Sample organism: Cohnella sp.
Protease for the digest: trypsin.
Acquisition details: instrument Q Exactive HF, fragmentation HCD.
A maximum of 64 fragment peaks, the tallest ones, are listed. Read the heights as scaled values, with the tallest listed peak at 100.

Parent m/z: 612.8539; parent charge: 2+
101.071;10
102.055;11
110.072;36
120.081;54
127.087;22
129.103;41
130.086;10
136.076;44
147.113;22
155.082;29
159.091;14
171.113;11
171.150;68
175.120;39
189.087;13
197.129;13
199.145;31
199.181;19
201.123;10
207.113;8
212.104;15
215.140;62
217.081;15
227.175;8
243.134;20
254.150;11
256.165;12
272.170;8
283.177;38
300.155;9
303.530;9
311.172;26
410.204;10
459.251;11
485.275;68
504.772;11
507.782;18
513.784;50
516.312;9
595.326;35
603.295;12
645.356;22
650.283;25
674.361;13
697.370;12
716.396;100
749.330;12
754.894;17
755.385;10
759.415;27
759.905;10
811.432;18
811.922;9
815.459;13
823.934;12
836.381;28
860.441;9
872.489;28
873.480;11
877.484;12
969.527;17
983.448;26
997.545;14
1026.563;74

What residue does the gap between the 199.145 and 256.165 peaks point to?
Gap: 57.020 | Match: glycine (G) | Residue mass: 57.021

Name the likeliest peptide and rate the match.
1. VVGPGVAEEIVR - 0.99

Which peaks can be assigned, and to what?
175.12 y1 +R | 516.31 y4 +EIV | 645.36 y5 +E | 716.40 y6 +A | 815.46 y7 +V | 872.49 y8 +G | 969.53 y9 +P | 485.28 y9²⁺ | 1026.56 y10 +G | 513.78 y10²⁺ | 199.15 b2 +VV | 256.17 b3 +G | 504.77 y10-H2O²⁺ | 171.15 a2 | 212.10 internal-GPG | 254.15 internal-VGP | 300.16 internal-VAE | 311.17 internal-VGPG | 102.06 imm E

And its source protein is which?
Ribose 5-phosphate isomerase B (rpiB, A0ABT6TTQ2, Cohnella hashimotonis), residues 110 to 121.

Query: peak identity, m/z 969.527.
m/z 969.527 is y9: the last 9 residues (PGVAEEIVR), charge 1+.

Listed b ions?
b2 and b3.

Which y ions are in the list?
y1, y4, y5, y6, y7, y8, y9 and y10.